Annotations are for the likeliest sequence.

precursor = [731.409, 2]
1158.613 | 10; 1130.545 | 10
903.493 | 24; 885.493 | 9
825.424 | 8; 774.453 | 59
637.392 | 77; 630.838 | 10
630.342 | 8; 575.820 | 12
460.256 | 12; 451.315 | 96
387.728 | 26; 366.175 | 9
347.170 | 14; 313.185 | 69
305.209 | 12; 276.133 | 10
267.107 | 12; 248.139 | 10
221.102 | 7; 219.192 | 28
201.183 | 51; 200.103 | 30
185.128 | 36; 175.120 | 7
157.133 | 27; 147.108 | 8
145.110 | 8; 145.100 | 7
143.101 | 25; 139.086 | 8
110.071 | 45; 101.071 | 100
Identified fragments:
imm Q	101.071
imm H	110.071
a_2	157.133
b_2	185.128
int AQ	200.103
int QF-CO	248.139
int EH	267.107
int QF	276.133
cleaved tag	305.209
b_3	313.185
int AQF	347.170
int VEH	366.175
y_1	451.315
b_4	460.256
y_7-H2O 2+	630.342
y_7-NH3 2+	630.838
y_2	637.392
y_3	774.453
b_7	825.424
y_4-H2O	885.493
y_4	903.493
Candidate: LAQFVEHWK[iTRAQ8plex] (prob. 0.99)
Elemental formula: C63[13C]7H104N17[15N]O16
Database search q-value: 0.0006
Order not fixed by the main ion series: L1-A2

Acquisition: The peptides result from digestion with trypsin. Acquired on Q Exactive.